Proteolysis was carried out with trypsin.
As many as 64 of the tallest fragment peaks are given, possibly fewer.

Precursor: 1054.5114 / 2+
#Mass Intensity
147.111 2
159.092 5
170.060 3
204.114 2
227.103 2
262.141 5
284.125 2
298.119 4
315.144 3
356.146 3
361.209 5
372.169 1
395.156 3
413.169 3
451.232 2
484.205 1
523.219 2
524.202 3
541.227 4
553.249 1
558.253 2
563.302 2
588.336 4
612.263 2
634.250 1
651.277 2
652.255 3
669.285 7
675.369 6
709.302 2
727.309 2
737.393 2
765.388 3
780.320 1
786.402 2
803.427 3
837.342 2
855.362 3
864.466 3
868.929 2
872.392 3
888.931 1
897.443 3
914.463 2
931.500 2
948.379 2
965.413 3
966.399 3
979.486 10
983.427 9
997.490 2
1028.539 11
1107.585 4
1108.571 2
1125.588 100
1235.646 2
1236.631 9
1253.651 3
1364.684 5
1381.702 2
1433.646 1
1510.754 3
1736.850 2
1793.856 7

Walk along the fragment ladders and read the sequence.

Neutral mass 2107.008 Da (precursor m/z 1054.5114, 2+).

y ladder (C-terminus first), start = water + proton (19.018):
y1 147.111: +128.093 = K
y2 262.141: +115.030 = D
y3 361.209: +99.068 = V
y ion 588.336: +227.127 = possibly A + R, or L/I + N, or Q + V
y ion 675.369: +87.033 = S
y ion 803.427: +128.058 = Q
y ion 931.500: +128.073 = Q
y ion 1028.539: +97.039 = P
y ion 1125.588: +97.049 = P
y ion 1253.651: +128.063 = Q
y ion 1381.702: +128.051 = Q
y ion 1510.754: +129.052 = E
y ion 1736.850: +226.096 = possibly E + P
y ion 1793.856: +57.006 = G
Remainder from the last y ion to MH+: 314.16 = possibly K + W

In the b series, reading runs from the N-terminus and begins at a proton (1.007):
b2 315.144: +314.137 = possibly Q + W
b3 372.169: +57.025 = G
b ion 727.309: +355.140 = an unresolved gap
b ion 855.362: +128.053 = Q
b ion 983.427: +128.065 = Q
b ion 1433.646: +450.219 = an unresolved gap

The steps fix <gap 314.137>G<gap 226.096>EQQPPQQS<gap 227.127>VDK, where a mass stands for residues that they leave open.

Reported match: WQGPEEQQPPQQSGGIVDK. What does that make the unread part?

314.137: WQ, 314.138 by calculation
226.096: PE, 226.095 by calculation
227.127: GGI, 227.127 by calculation
Total: 2106.997 Da calculated, 2107.008 Da from the precursor.

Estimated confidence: high
Fragment assignments: 147.111 [y1] | 159.092 [imm. W] | 227.103 [internal PE] | 262.141 [y2] | 284.125 [internal GPE] | 298.119 [b2-NH3] | 315.144 [b2] | 356.146 [internal PEE] | 361.209 [y3] | 372.169 [b3] | 413.169 [internal GPEE] | 451.232 [internal QQPP] | 484.205 [internal PEEQ] | 563.302 [y11²⁺] | 588.336 [y6] | 612.263 [internal PEEQQ] | 675.369 [y7] | 709.302 [b6-H2O] | 727.309 [b6] | 786.402 [y8-NH3] | 803.427 [y8] | 837.342 [b7-H2O] | 855.362 [b7] | 868.929 [y16²⁺] | 888.931 [y17-NH3²⁺] | 897.443 [y17²⁺] | 914.463 [y9-NH3] | 931.500 [y9] | 965.413 [b8-H2O] | 966.399 [b8-NH3] | 983.427 [b8] | 1028.539 [y10] | 1107.585 [y11-H2O] | 1108.571 [y11-NH3] | 1125.588 [y11] | 1235.646 [y12-H2O] | 1236.631 [y12-NH3] | 1253.651 [y12] | 1364.684 [y13-NH3] | 1381.702 [y13] | 1433.646 [b12] | 1510.754 [y14] | 1736.850 [y16] | 1793.856 [y17]